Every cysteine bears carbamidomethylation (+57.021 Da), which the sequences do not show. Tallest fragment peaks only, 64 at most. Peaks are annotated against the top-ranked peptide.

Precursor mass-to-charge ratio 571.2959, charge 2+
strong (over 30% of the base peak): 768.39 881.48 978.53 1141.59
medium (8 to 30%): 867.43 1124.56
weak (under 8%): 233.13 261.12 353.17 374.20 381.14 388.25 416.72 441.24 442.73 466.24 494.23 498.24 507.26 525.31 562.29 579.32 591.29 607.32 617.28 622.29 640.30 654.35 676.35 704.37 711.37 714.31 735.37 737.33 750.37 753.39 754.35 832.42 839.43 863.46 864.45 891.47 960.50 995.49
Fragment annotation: 388.25 y3, 525.31 y4, 654.35 y5, 711.37 y6, 768.39 y7, 881.48 y8, 441.24 y8(2+), 978.53 y9, 261.12 b2, 374.20 b3, 617.28 b6, 754.35 b7, 867.43 b8, 995.49 b9, 498.24 b9(2+), 863.46 y8-18, 864.45 y8-17, 960.50 y9-18, 233.13 a2, 839.43 a8, 562.29 prec-18(2+), 1141.59 prec, 591.29 internal PIGGEH
Proposed sequence: YPIGGEHLQK
Confidence: near certain
Formula: C52H80N14O15 | Theoretical neutral mass: 1140.5928 Da | Mass error: -13.6 ppm | Explained intensity: 87% | Bonds covered: 9 of 9 | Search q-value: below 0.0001 | Protein match: ABC transporter domain-containing protein (PDIGIT_LOCUS3732, A0A9W4U8C4) | Residues: 489-498 | Organism: Periconia digitata | Neutral mass: 1140.577 Da | Stretches of unproven order: none

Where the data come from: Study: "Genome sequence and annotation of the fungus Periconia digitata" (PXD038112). Sample organism: Periconia digitata. Sample conditions: strain: Y3 (CNCM I-4278); material: mycelium. Digest: trypsin. Mass spectrometer used: timsTOF Pro.